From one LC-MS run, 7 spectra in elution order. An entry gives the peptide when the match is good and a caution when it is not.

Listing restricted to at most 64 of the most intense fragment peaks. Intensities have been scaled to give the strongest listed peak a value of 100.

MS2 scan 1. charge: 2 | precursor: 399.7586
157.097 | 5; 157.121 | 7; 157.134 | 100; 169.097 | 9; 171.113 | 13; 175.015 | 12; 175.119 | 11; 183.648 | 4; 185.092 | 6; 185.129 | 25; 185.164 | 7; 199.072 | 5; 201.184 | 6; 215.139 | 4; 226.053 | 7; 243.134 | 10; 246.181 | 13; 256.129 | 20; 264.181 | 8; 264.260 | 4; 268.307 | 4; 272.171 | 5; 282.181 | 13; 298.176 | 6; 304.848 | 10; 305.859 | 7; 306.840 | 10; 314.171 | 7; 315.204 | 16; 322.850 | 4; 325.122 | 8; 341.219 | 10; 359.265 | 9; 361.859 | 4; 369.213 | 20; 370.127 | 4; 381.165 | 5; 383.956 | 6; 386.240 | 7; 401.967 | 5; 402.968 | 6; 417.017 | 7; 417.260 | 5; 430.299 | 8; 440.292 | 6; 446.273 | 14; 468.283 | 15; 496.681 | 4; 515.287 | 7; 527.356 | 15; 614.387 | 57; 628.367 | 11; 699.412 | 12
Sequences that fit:
- AISPALVK 75%
- none of these 25%
Matched peaks: 157.134 is a2, 614.387 is y6, 185.129 is b2, 369.213 is b4, 256.129 is int SPA, 527.356 is y5, 246.181 is y2, 282.181 is int PAL, 341.219 is a4, 169.097 is int PA, 359.265 is y3, 430.299 is y4, 264.181 is y5 2+, 185.092 is int SP, 298.176 is int ISP, 157.097 is int SP-CO

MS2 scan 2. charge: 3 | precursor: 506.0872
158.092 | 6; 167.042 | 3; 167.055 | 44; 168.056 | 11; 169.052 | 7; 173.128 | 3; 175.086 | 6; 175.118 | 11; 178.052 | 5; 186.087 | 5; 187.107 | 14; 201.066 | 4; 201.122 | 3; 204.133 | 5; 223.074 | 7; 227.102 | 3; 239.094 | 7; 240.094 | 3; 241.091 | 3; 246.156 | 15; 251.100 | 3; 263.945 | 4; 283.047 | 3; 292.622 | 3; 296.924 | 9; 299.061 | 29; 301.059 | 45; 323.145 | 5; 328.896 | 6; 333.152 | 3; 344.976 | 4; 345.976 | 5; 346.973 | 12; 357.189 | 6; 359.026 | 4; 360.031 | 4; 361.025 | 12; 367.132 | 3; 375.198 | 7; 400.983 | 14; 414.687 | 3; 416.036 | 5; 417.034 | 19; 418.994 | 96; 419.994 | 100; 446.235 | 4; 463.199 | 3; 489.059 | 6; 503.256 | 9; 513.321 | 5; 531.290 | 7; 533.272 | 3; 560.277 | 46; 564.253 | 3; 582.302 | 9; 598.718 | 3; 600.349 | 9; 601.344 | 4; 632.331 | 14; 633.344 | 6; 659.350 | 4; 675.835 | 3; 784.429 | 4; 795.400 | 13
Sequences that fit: none found

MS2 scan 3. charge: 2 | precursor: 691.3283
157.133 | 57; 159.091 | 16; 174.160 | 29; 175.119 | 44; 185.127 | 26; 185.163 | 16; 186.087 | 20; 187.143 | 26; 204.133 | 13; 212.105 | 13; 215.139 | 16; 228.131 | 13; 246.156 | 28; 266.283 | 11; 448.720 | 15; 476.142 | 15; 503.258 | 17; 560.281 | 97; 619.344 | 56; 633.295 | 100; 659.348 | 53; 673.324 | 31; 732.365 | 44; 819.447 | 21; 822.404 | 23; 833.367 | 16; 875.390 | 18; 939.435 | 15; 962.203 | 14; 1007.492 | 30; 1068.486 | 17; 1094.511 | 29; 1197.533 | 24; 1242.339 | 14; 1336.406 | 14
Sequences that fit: none found

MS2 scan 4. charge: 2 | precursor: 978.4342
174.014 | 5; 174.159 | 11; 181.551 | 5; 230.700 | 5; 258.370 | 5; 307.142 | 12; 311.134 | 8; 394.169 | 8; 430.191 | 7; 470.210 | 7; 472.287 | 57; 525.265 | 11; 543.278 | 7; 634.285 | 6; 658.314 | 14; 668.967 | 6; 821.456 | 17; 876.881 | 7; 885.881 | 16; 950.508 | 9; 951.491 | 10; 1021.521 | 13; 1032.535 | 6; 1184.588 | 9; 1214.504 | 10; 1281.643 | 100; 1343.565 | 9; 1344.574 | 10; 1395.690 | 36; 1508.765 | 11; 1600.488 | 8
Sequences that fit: not identified
A peptide near this m/z would explain some peaks: TGTSTLNPYAESYVPISR (2+), giving 472.287 is y4, 821.456 is y7, 1184.588 is y10, 1281.643 is y11, 1395.690 is y12, 1508.765 is y13

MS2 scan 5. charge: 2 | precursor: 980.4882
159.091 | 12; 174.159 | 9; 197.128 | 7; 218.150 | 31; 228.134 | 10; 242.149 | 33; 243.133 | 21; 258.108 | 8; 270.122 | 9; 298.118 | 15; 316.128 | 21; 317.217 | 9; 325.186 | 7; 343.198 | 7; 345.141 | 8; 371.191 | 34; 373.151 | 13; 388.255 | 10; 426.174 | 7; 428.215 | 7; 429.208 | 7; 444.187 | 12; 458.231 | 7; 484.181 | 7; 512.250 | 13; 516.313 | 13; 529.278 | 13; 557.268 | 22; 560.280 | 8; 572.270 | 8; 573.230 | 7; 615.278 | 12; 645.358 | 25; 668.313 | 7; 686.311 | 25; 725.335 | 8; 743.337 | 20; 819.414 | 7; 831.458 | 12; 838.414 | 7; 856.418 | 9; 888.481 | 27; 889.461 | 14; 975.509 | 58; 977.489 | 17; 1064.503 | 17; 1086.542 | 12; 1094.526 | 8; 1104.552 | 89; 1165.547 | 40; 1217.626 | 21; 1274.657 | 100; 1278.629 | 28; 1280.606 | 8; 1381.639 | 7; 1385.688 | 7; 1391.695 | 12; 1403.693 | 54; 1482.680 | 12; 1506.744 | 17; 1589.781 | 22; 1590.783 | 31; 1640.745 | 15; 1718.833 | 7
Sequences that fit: no reliable match

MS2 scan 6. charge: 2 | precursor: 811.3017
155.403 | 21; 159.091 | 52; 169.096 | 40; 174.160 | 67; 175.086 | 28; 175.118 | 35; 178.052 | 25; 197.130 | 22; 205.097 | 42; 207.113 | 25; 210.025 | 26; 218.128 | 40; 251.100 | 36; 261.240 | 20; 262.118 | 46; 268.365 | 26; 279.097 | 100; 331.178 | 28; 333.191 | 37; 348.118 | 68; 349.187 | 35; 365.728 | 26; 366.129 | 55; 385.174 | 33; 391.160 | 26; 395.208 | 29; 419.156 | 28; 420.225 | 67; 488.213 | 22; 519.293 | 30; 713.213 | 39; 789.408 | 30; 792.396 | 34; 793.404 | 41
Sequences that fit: no reliable match

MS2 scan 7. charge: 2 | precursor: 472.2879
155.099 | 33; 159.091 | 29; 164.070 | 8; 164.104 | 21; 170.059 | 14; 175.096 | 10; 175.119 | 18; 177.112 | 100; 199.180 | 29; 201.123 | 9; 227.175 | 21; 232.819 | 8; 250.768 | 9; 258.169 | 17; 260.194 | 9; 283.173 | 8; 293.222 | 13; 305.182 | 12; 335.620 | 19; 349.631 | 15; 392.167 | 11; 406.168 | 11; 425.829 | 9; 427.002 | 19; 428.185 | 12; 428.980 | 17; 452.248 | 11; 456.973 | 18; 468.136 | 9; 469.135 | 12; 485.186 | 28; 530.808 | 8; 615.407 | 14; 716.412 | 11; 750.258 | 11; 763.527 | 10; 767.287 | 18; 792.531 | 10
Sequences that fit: unknown

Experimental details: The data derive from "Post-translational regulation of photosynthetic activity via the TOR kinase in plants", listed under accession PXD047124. The material is from Nicotiana benthamiana. Conditions of this sample: material: leaf; treatment: biotin labelling; time: 30 min; extract: streptavidin enrichment of biotinylated proteins. The sample was digested using trypsin. Note that the data were acquired on Q Exactive with HCD fragmentation.